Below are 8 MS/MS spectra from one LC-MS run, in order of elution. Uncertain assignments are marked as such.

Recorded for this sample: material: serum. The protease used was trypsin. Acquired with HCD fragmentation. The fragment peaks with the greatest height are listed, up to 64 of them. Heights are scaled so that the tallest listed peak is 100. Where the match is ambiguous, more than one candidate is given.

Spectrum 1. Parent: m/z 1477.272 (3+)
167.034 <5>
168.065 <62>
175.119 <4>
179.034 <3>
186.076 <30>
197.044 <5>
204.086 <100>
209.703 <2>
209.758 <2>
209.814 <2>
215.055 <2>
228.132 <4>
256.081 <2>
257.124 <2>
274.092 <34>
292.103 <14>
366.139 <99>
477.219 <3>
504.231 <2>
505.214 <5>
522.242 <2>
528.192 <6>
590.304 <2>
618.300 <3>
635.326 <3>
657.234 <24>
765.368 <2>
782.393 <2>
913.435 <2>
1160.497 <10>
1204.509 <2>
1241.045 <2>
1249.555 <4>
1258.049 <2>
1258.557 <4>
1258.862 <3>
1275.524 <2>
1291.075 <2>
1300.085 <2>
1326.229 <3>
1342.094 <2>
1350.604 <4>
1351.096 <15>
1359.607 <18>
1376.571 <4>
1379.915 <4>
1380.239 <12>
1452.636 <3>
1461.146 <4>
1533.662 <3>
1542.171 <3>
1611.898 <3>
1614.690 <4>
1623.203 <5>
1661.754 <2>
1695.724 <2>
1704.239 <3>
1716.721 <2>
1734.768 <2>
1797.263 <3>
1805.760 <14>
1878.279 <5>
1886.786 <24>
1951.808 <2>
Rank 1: unidentified

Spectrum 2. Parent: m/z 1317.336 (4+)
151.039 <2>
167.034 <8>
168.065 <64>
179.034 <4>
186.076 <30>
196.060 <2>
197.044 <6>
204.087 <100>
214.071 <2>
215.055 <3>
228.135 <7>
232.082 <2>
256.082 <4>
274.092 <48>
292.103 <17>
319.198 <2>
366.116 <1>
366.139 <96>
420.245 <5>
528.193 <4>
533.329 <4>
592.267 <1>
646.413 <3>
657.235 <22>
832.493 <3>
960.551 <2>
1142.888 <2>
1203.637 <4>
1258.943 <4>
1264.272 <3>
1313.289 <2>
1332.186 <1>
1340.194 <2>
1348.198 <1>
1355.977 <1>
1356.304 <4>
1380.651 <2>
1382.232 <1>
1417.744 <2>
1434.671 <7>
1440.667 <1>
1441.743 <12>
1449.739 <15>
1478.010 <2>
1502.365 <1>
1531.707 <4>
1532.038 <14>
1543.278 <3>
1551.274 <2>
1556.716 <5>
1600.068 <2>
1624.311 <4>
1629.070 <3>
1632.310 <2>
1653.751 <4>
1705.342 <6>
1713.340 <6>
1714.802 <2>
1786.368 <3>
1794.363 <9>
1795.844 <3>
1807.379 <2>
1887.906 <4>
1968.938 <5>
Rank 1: MVSHHNLTTGATLINEQWLLTTAK with an N-glycan of about 2587 Da, composition not settled (confidence 90%)
Assignments:
151.039 <2> = none
167.034 <8> = none
168.065 <64> = HexNAc-2H2O
179.034 <4> = none
186.076 <30> = HexNAc-H2O
196.060 <2> = none
197.044 <6> = none
204.087 <100> = HexNAc
214.071 <2> = none
215.055 <3> = none
228.135 <7> = int NL
232.082 <2> = none
256.082 <4> = none
274.092 <48> = NeuAc-H2O
292.103 <17> = NeuAc
319.198 <2> = y3
366.116 <1> = none
366.139 <96> = HexHexNAc
420.245 <5> = y4
528.193 <4> = Hex2HexNAc
533.329 <4> = y5
592.267 <1> = b5
646.413 <3> = y6
657.235 <22> = HexHexNAcNeuAc
832.493 <3> = y7
960.551 <2> = y8
1142.888 <2> = none
1203.637 <4> = y10
1258.943 <4> = none
1264.272 <3> = none
1313.289 <2> = none
1332.186 <1> = none
1340.194 <2> = Y0 2+
1348.198 <1> = none
1355.977 <1> = none
1356.304 <4> = none
1380.651 <2> = none
1382.232 <1> = none
1417.744 <2> = none
1434.671 <7> = none
1440.667 <1> = none
1441.743 <12> = Y1 2+
1449.739 <15> = none
1478.010 <2> = none
1502.365 <1> = none
1531.707 <4> = none
1532.038 <14> = none
1543.278 <3> = Y2 2+
1551.274 <2> = none
1556.716 <5> = none
1600.068 <2> = none
1624.311 <4> = Y3 2+
1629.070 <3> = none
1632.310 <2> = none
1653.751 <4> = none
1705.342 <6> = Y4 2+
1713.340 <6> = none
1714.802 <2> = none
1786.368 <3> = Y5 2+
1794.363 <9> = none
1795.844 <3> = none
1807.379 <2> = none
1887.906 <4> = none
1968.938 <5> = none

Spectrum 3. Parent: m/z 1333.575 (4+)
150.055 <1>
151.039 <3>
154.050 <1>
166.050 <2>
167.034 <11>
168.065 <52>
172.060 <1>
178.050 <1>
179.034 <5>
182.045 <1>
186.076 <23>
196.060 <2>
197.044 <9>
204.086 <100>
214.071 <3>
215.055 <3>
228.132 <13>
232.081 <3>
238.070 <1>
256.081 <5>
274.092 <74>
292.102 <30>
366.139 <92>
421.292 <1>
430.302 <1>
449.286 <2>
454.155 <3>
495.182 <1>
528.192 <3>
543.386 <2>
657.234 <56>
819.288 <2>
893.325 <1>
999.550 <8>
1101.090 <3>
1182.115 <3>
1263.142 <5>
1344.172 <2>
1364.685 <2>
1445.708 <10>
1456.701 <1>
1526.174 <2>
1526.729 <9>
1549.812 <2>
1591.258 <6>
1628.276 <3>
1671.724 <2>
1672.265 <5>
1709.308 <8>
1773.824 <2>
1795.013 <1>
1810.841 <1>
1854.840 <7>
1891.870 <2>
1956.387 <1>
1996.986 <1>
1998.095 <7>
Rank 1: VVLHPNYSQVDIGLIK with an N-glycan of about 3535 Da, composition not settled, taking the precursor as the M+1 isotope peak (confidence 90%)
Assignments:
150.055 <1> = none
151.039 <3> = none
154.050 <1> = none
166.050 <2> = none
167.034 <11> = none
168.065 <52> = HexNAc-2H2O
172.060 <1> = none
178.050 <1> = none
179.034 <5> = none
182.045 <1> = none
186.076 <23> = HexNAc-H2O
196.060 <2> = none
197.044 <9> = none
204.086 <100> = HexNAc
214.071 <3> = none
215.055 <3> = none
228.132 <13> = int QV
232.081 <3> = none
238.070 <1> = none
256.081 <5> = none
274.092 <74> = NeuAc-H2O
292.102 <30> = NeuAc
366.139 <92> = HexHexNAc
421.292 <1> = a4
430.302 <1> = y4
449.286 <2> = b4
454.155 <3> = none
495.182 <1> = none
528.192 <3> = Hex2HexNAc
543.386 <2> = y5
657.234 <56> = HexHexNAcNeuAc
819.288 <2> = none
893.325 <1> = none
999.550 <8> = Y1 2+
1101.090 <3> = Y2 2+
1182.115 <3> = Y3 2+
1263.142 <5> = Y4 2+
1344.172 <2> = Y5 2+
1364.685 <2> = none
1445.708 <10> = none
1456.701 <1> = none
1526.174 <2> = none
1526.729 <9> = none
1549.812 <2> = none
1591.258 <6> = none
1628.276 <3> = none
1671.724 <2> = none
1672.265 <5> = none
1709.308 <8> = none
1773.824 <2> = none
1795.013 <1> = Y0
1810.841 <1> = none
1854.840 <7> = none
1891.870 <2> = none
1956.387 <1> = none
1996.986 <1> = none
1998.095 <7> = Y1

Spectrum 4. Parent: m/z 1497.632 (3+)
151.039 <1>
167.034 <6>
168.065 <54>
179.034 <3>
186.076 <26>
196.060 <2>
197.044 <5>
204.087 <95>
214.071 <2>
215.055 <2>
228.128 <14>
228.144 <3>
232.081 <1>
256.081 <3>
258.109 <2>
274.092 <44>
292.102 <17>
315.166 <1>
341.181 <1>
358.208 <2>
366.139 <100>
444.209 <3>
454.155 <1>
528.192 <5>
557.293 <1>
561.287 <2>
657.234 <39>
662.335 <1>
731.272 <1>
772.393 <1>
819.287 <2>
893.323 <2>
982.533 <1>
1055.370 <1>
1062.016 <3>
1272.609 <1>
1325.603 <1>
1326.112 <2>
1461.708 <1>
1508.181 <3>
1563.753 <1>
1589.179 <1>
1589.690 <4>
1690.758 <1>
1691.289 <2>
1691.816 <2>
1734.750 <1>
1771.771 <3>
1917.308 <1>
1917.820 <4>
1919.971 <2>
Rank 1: SVQEIQATFFYFTPN[+2569.9046]K picked at isotope +1 (confidence 90%)
Formula: C189H289N27O97
Monoisotopic mass: 4488.8512 Da
Matched intensity: 83%
Assignments:
151.039 <1> = none
167.034 <6> = none
168.065 <54> = HexNAc-2H2O
179.034 <3> = none
186.076 <26> = HexNAc-H2O
196.060 <2> = none
197.044 <5> = none
204.087 <95> = HexNAc
214.071 <2> = none
215.055 <2> = none
228.128 <14> = none
228.144 <3> = none
232.081 <1> = none
256.081 <3> = none
258.109 <2> = int QE
274.092 <44> = NeuAc-H2O
292.102 <17> = NeuAc
315.166 <1> = b3
341.181 <1> = y3-NH3
358.208 <2> = y3
366.139 <100> = HexHexNAc
444.209 <3> = b4
454.155 <1> = none
528.192 <5> = Hex2HexNAc
557.293 <1> = b5
561.287 <2> = none
657.234 <39> = HexHexNAcNeuAc
662.335 <1> = none
731.272 <1> = none
772.393 <1> = none
819.287 <2> = none
893.323 <2> = none
982.533 <1> = none
1055.370 <1> = none
1062.016 <3> = Y1 2+
1272.609 <1> = none
1325.603 <1> = Y4 2+
1326.112 <2> = Y4 2+ M+1
1461.708 <1> = b12
1508.181 <3> = none
1563.753 <1> = none
1589.179 <1> = none
1589.690 <4> = none
1690.758 <1> = none
1691.289 <2> = none
1691.816 <2> = none
1734.750 <1> = none
1771.771 <3> = none
1917.308 <1> = none
1917.820 <4> = none
1919.971 <2> = none

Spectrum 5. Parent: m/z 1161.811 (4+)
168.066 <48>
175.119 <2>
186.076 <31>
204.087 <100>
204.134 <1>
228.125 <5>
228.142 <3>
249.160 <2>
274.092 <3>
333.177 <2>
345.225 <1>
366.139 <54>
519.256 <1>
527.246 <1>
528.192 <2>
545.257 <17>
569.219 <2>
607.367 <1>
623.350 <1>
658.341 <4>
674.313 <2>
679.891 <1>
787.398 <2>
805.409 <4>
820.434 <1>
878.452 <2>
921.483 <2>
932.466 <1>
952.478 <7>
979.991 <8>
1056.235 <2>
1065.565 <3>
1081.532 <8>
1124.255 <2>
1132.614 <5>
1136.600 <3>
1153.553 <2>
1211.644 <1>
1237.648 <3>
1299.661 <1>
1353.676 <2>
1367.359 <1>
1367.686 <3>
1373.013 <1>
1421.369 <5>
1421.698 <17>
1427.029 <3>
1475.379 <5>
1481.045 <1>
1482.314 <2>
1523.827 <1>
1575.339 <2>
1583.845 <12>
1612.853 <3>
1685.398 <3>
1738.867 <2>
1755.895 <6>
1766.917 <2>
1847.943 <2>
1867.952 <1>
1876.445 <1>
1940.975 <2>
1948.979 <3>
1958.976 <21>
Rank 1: LSLHRPALEDLLLGSEANLTC[+57.0215]TLTGLR plus an N-glycan near 1679 Da; its composition is open, taking the precursor as the M+2 isotope peak (confidence 90%)
Assignments:
168.066 <48> = HexNAc-2H2O
175.119 <2> = y1
186.076 <31> = HexNAc-H2O
204.087 <100> = HexNAc
204.134 <1> = none
228.125 <5> = none
228.142 <3> = none
249.160 <2> = none
274.092 <3> = NeuAc-H2O
333.177 <2> = none
345.225 <1> = y3
366.139 <54> = HexHexNAc
519.256 <1> = none
527.246 <1> = none
528.192 <2> = Hex2HexNAc
545.257 <17> = none
569.219 <2> = none
607.367 <1> = b5
623.350 <1> = b11 2+
658.341 <4> = none
674.313 <2> = none
679.891 <1> = b12 2+
787.398 <2> = none
805.409 <4> = none
820.434 <1> = y7
878.452 <2> = none
921.483 <2> = y8
932.466 <1> = none
952.478 <7> = none
979.991 <8> = none
1056.235 <2> = Y1 3+
1065.565 <3> = none
1081.532 <8> = none
1124.255 <2> = none
1132.614 <5> = b10
1136.600 <3> = none
1153.553 <2> = none
1211.644 <1> = none
1237.648 <3> = none
1299.661 <1> = none
1353.676 <2> = none
1367.359 <1> = none
1367.686 <3> = none
1373.013 <1> = none
1421.369 <5> = none
1421.698 <17> = none
1427.029 <3> = none
1475.379 <5> = none
1481.045 <1> = none
1482.314 <2> = Y0 2+
1523.827 <1> = none
1575.339 <2> = none
1583.845 <12> = Y1 2+
1612.853 <3> = none
1685.398 <3> = none
1738.867 <2> = none
1755.895 <6> = none
1766.917 <2> = none
1847.943 <2> = none
1867.952 <1> = none
1876.445 <1> = none
1940.975 <2> = none
1948.979 <3> = none
1958.976 <21> = none

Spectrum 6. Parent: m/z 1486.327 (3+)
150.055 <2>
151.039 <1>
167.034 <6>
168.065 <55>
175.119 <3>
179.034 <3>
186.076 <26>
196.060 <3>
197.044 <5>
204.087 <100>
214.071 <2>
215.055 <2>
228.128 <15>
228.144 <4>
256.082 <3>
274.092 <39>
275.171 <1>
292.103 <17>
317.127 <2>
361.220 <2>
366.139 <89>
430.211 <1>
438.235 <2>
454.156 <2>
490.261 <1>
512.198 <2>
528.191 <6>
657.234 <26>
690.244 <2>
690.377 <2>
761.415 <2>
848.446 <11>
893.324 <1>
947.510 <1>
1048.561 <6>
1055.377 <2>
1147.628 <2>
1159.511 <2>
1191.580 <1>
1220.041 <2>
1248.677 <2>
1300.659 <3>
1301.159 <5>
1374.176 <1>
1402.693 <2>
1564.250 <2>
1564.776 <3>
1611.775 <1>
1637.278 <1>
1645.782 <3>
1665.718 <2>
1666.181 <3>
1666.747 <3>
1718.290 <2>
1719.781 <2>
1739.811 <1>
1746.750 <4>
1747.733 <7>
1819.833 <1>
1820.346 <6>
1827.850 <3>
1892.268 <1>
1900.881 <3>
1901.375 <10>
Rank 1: GC[+57.0215]VLLSYLN[+2059.7349]ETVTVSASLESVR (confidence 90%)
Formula: C182H302N32O93S
Monoisotopic mass: 4455.9607 Da
Matched intensity: 77%
Assignments:
150.055 <2> = none
151.039 <1> = none
167.034 <6> = none
168.065 <55> = HexNAc-2H2O
175.119 <3> = y1
179.034 <3> = none
186.076 <26> = HexNAc-H2O
196.060 <3> = none
197.044 <5> = none
204.087 <100> = HexNAc
214.071 <2> = none
215.055 <2> = none
228.128 <15> = none
228.144 <4> = none
256.082 <3> = none
274.092 <39> = NeuAc-H2O
275.171 <1> = none
292.103 <17> = NeuAc
317.127 <2> = b3
361.220 <2> = y3
366.139 <89> = HexHexNAc
430.211 <1> = b4
438.235 <2> = none
454.156 <2> = none
490.261 <1> = y4
512.198 <2> = HexHexNAcFuc
528.191 <6> = Hex2HexNAc
657.234 <26> = HexHexNAcNeuAc
690.244 <2> = none
690.377 <2> = y6
761.415 <2> = y7
848.446 <11> = y8
893.324 <1> = none
947.510 <1> = y9
1048.561 <6> = y10
1055.377 <2> = none
1147.628 <2> = y11
1159.511 <2> = none
1191.580 <1> = none
1220.041 <2> = none
1248.677 <2> = y12
1300.659 <3> = Y1 2+
1301.159 <5> = Y1 2+ M+1
1374.176 <1> = none
1402.693 <2> = none
1564.250 <2> = Y4 2+
1564.776 <3> = none
1611.775 <1> = none
1637.278 <1> = none
1645.782 <3> = none
1665.718 <2> = none
1666.181 <3> = none
1666.747 <3> = none
1718.290 <2> = none
1719.781 <2> = none
1739.811 <1> = none
1746.750 <4> = none
1747.733 <7> = none
1819.833 <1> = none
1820.346 <6> = none
1827.850 <3> = none
1892.268 <1> = none
1900.881 <3> = none
1901.375 <10> = none

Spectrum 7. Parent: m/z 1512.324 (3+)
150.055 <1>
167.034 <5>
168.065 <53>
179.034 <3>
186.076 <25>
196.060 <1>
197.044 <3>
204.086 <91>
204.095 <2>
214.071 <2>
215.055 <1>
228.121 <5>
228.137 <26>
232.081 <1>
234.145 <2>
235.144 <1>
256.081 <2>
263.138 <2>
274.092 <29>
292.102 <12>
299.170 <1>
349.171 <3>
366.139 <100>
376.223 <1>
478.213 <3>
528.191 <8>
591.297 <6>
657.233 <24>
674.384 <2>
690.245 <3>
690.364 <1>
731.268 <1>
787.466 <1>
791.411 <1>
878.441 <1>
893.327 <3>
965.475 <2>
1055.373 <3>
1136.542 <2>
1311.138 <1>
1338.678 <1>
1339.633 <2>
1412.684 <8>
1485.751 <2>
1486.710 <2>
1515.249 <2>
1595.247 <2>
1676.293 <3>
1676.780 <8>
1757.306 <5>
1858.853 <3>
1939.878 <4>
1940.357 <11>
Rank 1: VYLQGLIDC[+57.0215]YLFGN[+1913.6770]SSTVLEDSK (confidence 90%)
Formula: C190H300N32O92S
Monoisotopic mass: 4533.9501 Da
Matched intensity: 80%
Assignments:
150.055 <1> = none
167.034 <5> = none
168.065 <53> = HexNAc-2H2O
179.034 <3> = none
186.076 <25> = HexNAc-H2O
196.060 <1> = none
197.044 <3> = none
204.086 <91> = HexNAc
204.095 <2> = none
214.071 <2> = none
215.055 <1> = none
228.121 <5> = none
228.137 <26> = none
232.081 <1> = none
234.145 <2> = y2
235.144 <1> = a2
256.081 <2> = none
263.138 <2> = b2
274.092 <29> = NeuAc-H2O
292.102 <12> = NeuAc
299.170 <1> = int LQG
349.171 <3> = y3
366.139 <100> = HexHexNAc
376.223 <1> = b3
478.213 <3> = y4
528.191 <8> = Hex2HexNAc
591.297 <6> = y5
657.233 <24> = HexHexNAcNeuAc
674.384 <2> = b6
690.245 <3> = none
690.364 <1> = y6
731.268 <1> = none
787.466 <1> = b7
791.411 <1> = y7
878.441 <1> = y8
893.327 <3> = none
965.475 <2> = y9
1055.373 <3> = none
1136.542 <2> = y11
1311.138 <1> = Y0 2+
1338.678 <1> = b11
1339.633 <2> = none
1412.684 <8> = Y1 2+
1485.751 <2> = b12
1486.710 <2> = none
1515.249 <2> = none
1595.247 <2> = Y3 2+
1676.293 <3> = none
1676.780 <8> = none
1757.306 <5> = Y5 2+
1858.853 <3> = none
1939.878 <4> = none
1940.357 <11> = none

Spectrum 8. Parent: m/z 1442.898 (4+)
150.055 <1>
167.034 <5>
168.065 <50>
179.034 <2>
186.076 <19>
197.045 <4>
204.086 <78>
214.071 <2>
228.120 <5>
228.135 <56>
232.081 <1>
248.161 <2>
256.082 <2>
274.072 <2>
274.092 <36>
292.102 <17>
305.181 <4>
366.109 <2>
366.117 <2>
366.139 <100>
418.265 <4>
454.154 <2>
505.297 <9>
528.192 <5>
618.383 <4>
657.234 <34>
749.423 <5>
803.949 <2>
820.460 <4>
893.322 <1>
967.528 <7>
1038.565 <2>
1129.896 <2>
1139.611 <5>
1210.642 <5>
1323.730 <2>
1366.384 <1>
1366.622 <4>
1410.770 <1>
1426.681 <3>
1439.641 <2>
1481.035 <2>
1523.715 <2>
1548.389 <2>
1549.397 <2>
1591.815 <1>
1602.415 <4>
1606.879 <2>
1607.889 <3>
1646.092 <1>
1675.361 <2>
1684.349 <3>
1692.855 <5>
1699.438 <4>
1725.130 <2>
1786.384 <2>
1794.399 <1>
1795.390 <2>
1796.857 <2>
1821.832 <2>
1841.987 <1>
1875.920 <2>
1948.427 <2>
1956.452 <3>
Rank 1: QLAHQSNSTNIFFSPVSIATAFAMLSLGTK, glycosylated (about 2587 Da of glycan, composition uncertain) (confidence 90%)
Assignments:
150.055 <1> = none
167.034 <5> = none
168.065 <50> = HexNAc-2H2O
179.034 <2> = none
186.076 <19> = HexNAc-H2O
197.045 <4> = none
204.086 <78> = HexNAc
214.071 <2> = none
228.120 <5> = none
228.135 <56> = int NI
232.081 <1> = none
248.161 <2> = y2
256.082 <2> = none
274.072 <2> = none
274.092 <36> = NeuAc-H2O
292.102 <17> = NeuAc
305.181 <4> = y3
366.109 <2> = none
366.117 <2> = none
366.139 <100> = HexHexNAc
418.265 <4> = y4
454.154 <2> = none
505.297 <9> = y5
528.192 <5> = Hex2HexNAc
618.383 <4> = y6
657.234 <34> = HexHexNAcNeuAc
749.423 <5> = y7
803.949 <2> = y16 2+
820.460 <4> = y8
893.322 <1> = none
967.528 <7> = y9
1038.565 <2> = y10
1129.896 <2> = none
1139.611 <5> = y11
1210.642 <5> = y12
1323.730 <2> = y13
1366.384 <1> = none
1366.622 <4> = none
1410.770 <1> = y14
1426.681 <3> = none
1439.641 <2> = none
1481.035 <2> = none
1523.715 <2> = none
1548.389 <2> = none
1549.397 <2> = none
1591.815 <1> = none
1602.415 <4> = none
1606.879 <2> = y16
1607.889 <3> = y16 M+1
1646.092 <1> = none
1675.361 <2> = none
1684.349 <3> = none
1692.855 <5> = Y1 2+
1699.438 <4> = none
1725.130 <2> = none
1786.384 <2> = none
1794.399 <1> = Y2 2+
1795.390 <2> = none
1796.857 <2> = none
1821.832 <2> = none
1841.987 <1> = none
1875.920 <2> = none
1948.427 <2> = none
1956.452 <3> = Y4 2+